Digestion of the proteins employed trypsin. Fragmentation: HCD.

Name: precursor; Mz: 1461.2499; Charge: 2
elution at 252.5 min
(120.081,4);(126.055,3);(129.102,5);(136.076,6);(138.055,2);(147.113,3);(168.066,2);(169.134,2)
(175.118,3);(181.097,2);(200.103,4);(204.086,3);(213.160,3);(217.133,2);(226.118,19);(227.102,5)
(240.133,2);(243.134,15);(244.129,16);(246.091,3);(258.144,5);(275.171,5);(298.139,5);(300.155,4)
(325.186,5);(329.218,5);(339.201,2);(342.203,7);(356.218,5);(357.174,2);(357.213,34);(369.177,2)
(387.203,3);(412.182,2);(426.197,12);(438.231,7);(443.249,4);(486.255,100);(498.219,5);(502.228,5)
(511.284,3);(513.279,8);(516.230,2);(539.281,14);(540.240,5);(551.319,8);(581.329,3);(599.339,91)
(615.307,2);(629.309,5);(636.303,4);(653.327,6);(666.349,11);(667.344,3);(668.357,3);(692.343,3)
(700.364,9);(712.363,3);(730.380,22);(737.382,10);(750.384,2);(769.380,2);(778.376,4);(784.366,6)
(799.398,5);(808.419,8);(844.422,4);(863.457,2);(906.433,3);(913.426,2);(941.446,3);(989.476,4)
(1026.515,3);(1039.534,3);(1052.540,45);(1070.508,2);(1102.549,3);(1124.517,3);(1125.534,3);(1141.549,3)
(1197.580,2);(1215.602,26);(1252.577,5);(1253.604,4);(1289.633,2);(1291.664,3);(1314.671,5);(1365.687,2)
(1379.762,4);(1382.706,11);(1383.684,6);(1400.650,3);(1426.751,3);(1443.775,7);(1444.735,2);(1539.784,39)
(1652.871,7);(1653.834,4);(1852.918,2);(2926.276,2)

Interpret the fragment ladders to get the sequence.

Precursor m/z 1461.2499, charge 2+, neutral mass 2920.485 Da.

Here is the y series, read from the C-terminus and starting from water plus a proton (19.018):
y1 147.113: +128.095 = K
y2 275.171: +128.058 = Q
y3 438.231: +163.060 = Y
y4 551.319: +113.088 = L/I
y5 666.349: +115.030 = D
y6 737.382: +71.033 = A
y7 808.419: +71.037 = A
y9 1052.540: +244.121 = a mass that would fit F + P, or L/I + M
y10 1215.602: +163.062 = Y
y11 1314.671: +99.069 = V
y13 1539.784: +225.113 = a mass that would fit P + Q
y14 1652.871: +113.087 = L/I
Last y ion to MH+: 1268.62 = a stretch that the mass alone does not identify

The b ions, taken from the N-terminus, build up from a proton (1.007):
b2 244.129: +243.122 = a mass that would fit D + K, or R + S
b3 357.213: +113.084 = L/I
b4 486.255: +129.042 = E
b5 599.339: +113.084 = L/I
b6 730.380: +131.041 = M
b7 844.422: +114.042 = N
b9 1070.508: +226.086 = a mass that would fit E + P
b10 1141.549: +71.041 = A
b12 1382.706: +241.157 = a mass that would fit L/I + Q

The complement of y 1652.871 lies 128.08 from b 1141.549: Q

These steps get as far as [243.122 Da]LELMN[226.086 Da]AQL[225.113 Da]VY[244.121 Da]AADLYQK, leaving the gaps open. L is written for L/I.

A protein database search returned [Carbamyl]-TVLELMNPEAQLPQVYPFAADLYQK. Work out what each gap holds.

Gap 243.122 -> [Carbamyl]-TV (243.122)
Gap 226.086 -> PE (226.095)
Gap 225.113 -> PQ (225.111)
Gap 244.121 -> PF (244.121)
Whole peptide: calculated 2920.468 Da, measured 2920.485.

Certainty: 0.99
Marked peaks:
120.081: F immonium
129.102: y1-H2O
136.076: Y immonium
147.113: y1
200.103: AQ internal
213.160: VL internal
226.118: b2-H2O
227.102: PE internal
243.134: LE internal
244.129: b2
246.091: MN internal
258.144: y2-NH3
275.171: y2
298.139: PEA internal
300.155: ADL internal
325.186: PQV internal
329.218: a3
339.201: b3-H2O
342.203: VLE internal
356.218: LEL internal
357.213: b3
387.203: PFAA internal
412.182: NPEA internal
426.197: PEAQ internal
438.231: y3
486.255: b4
502.228: PFAAD internal
539.281: PEAQL internal
551.319: y4
581.329: b5-H2O
599.339: b5
666.349: y5
712.363: b6-H2O
730.380: b6
737.382: y6
808.419: y7
844.422: b7
1039.534: y18^2
1052.540: y9
1070.508: b9
1141.549: b10
1215.602: y10
1252.577: b11-NH3
1314.671: y11
1382.706: b12
1539.784: y13
1652.871: y14
1852.918: b16-NH3